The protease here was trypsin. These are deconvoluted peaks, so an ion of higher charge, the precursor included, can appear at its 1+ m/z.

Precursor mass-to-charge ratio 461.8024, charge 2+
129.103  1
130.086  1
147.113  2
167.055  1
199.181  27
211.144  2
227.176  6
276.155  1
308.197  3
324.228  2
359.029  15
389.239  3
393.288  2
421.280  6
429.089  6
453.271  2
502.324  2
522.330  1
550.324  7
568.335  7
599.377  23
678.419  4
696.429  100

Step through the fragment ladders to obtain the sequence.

The neutral mass is 921.590 Da for the 2+ precursor at m/z 461.8024.

y fragments, read from the C-terminus, starting with one water and one proton (19.018):
y1 147.113: +128.095 = K
y2 276.155: +129.042 = E
y3 389.239: +113.084 = L/I
y4 502.324: +113.085 = L/I
y5 599.377: +97.053 = P
y6 696.429: +97.052 = P
The whole peptide (MH+) lies 226.17 above the last y ion, matching a mass that would fit L/I + L/I

b ladder as read from the N-terminus, with a proton (1.007) as the base:
b2 227.176: +226.169 = a mass that would fit L/I + L/I
b3 324.228: +97.052 = P
b4 421.280: +97.052 = P

These steps get as far as <gap 226.169>PPLLEK, leaving the gaps open. Each L may be isoleucine.

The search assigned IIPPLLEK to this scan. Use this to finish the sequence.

Gap 226.169 -> II (226.168)
Whole peptide: calculated 921.590 Da, measured 921.590.

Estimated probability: 95%
Next best: IIPPILEK [5%]
Explained peaks (best match):
ion	m/z
y1+	147.113
y2+	276.155
y3+	389.239
y4+	502.324
y5+	599.377
y6+	696.429
b2+	227.176
b3+	324.228
b4+	421.280
y1-H2O+	129.103
y1-NH3+	130.086
y6-H2O+	678.419
a2+	199.181
a4+	393.288
int(IP)	211.144
int(IPP)	308.197
int(PLLE)	453.271
int(PPLLE)	550.324